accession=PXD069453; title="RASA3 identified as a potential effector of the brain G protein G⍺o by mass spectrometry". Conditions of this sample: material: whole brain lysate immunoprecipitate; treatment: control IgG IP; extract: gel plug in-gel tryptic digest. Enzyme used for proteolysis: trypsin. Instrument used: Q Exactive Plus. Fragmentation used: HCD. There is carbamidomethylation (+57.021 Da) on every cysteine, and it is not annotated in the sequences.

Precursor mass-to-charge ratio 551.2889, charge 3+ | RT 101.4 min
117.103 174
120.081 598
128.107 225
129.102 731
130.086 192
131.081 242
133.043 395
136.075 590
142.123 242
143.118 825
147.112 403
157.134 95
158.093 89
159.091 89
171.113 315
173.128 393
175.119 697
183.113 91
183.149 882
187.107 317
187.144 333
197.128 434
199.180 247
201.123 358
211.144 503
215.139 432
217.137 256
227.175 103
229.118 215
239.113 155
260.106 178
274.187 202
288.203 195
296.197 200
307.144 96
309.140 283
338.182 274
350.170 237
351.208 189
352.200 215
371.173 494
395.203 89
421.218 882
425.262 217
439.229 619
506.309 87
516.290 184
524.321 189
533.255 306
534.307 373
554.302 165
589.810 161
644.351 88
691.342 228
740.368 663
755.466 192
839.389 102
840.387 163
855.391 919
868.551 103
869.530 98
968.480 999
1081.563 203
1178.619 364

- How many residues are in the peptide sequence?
  14 residues long.

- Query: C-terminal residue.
  Arginine (R).

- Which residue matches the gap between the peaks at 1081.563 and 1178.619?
  Between the peaks lies a gap of 97.056, matching proline (P), for which the residue mass is 97.053.

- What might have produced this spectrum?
  * LTVCPIIDGEEHLR (very strong)

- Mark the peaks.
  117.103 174 none
120.081 598 none
128.107 225 none
129.102 731 none
130.086 192 none
131.081 242 none
133.043 395 imm. C(cam)
136.075 590 none
142.123 242 none
143.118 825 none
147.112 403 none
157.134 95 none
158.093 89 y1-NH3
159.091 89 none
171.113 315 none
173.128 393 none
175.119 697 y1
183.113 91 none
183.149 882 none
187.107 317 none
187.144 333 a2
197.128 434 b2-H2O
199.180 247 none
201.123 358 none
211.144 503 none
215.139 432 b2
217.137 256 none
227.175 103 none
229.118 215 none
239.113 155 none
260.106 178 none
274.187 202 none
288.203 195 y2
296.197 200 b3-H2O
307.144 96 none
309.140 283 none
338.182 274 none
350.170 237 none
351.208 189 none
352.200 215 none
371.173 494 int. CPI
395.203 89 none
421.218 882 none
425.262 217 y3
439.229 619 none
506.309 87 none
516.290 184 none
524.321 189 none
533.255 306 none
534.307 373 none
554.302 165 y4
589.810 161 y10²⁺
644.351 88 none
691.342 228 none
740.368 663 y6
755.466 192 none
839.389 102 none
840.387 163 none
855.391 919 y7
868.551 103 none
869.530 98 none
968.480 999 y8
1081.563 203 y9
1178.619 364 y10

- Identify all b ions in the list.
  b2.

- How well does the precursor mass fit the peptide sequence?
  Using the theoretical m/z of 551.2873, one obtains an error of +3.0 ppm.